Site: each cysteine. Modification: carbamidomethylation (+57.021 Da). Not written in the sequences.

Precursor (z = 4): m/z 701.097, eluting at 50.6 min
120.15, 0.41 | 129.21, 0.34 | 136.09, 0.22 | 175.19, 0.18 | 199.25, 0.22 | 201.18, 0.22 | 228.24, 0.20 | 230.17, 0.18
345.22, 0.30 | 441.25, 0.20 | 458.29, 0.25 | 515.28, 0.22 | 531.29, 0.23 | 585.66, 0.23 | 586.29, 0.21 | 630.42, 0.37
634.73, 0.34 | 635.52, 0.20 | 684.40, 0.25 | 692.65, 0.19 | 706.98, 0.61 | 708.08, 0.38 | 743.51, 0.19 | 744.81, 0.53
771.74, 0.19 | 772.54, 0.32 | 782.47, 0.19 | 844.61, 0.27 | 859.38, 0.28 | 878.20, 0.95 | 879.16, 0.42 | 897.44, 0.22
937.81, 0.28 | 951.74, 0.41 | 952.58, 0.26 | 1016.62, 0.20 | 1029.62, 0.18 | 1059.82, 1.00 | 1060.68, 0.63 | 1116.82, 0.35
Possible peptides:
1. INDDLISEFPDKFGSCVPHTTRPR [99%]
Elemental formula: C122H189N35O39S; Cleavages seen: 9 of 23; Precursor neutral mass: 2800.359 Da; Order taken from the database: I1-N2, S7-E8, P10-D11, K12-H19, T20-P23
Assigned peaks: 120.15 = F immonium; 175.19 = y1; 228.24 = b2; 441.25 = b4-NH3; 458.29 = b4; 515.28 = y13(3+); 630.42 = y5; 634.73 = y16(3+) or y11(2+); 684.40 = b6; 706.98 = y18(3+); 743.51 = a7; 744.81 = y19(3+); 782.47 = y20(3+); 878.20 = y15(2+); 951.74 = y16(2+); 1029.62 = b9-H2O; 1059.82 = y18(2+)

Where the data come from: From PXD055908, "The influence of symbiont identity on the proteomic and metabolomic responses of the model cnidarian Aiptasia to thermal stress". The specimen is from Exaiptasia diaphana. Sample conditions: material: host tissue fraction (symbionts removed). Digestion enzyme: trypsin. Instrument: Orbitrap Fusion Lumos, HCD. Fragment tolerance: 0.5 m/z.